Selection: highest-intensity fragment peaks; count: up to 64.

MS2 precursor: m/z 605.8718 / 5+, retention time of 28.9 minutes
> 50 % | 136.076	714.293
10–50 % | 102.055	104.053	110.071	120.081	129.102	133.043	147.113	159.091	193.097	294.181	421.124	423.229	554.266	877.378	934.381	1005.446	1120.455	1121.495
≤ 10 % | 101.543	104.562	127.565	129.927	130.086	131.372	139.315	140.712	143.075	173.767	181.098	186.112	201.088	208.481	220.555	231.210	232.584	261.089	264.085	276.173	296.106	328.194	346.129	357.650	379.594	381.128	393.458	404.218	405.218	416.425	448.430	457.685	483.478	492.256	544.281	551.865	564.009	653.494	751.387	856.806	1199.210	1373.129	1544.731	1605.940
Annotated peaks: {"147.113": "y1 +K", "294.181": "y2 +F", "423.229": "y3 +E", "554.266": "y4 +M", "714.293": "y5 +C(cam)", "357.650": "y5^2+", "934.381": "y7 +GY", "1120.455": "y9 +DA", "129.102": "y1-H2O", "130.086": "y1-NH3", "276.173": "y2-H2O", "405.218": "y3-H2O", "102.055": "a1", "261.089": "internal ME", "421.124": "internal C(cam)ME", "104.053": "M immonium", "110.071": "H immonium", "120.081": "F immonium", "133.043": "C(cam) immonium", "136.076": "Y immonium", "159.091": "W immonium"}
Proposed peptide: ERTRQATSPHWSTHTEDAGYC(cam)MEFK
Confidence: 90%
Also possible: none in contention
Modified residues: carbamidomethylation on C21
Elemental formula: C128H189N39O43S2
Mass error: -0.6 ppm
Intensity explained: 68%
Bond coverage: 7 of 24
Protein match: Somatomedin-B and thrombospondin type-1 domain-containing protein (SBSPON, Q8IVN8)
Taxon: Homo sapiens
Order not shown by the fragments: E1-E16, D17-A18, G19-Y20

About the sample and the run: The specimen is from Homo sapiens. The protease used was trypsin. Fragmentation technique: HCD.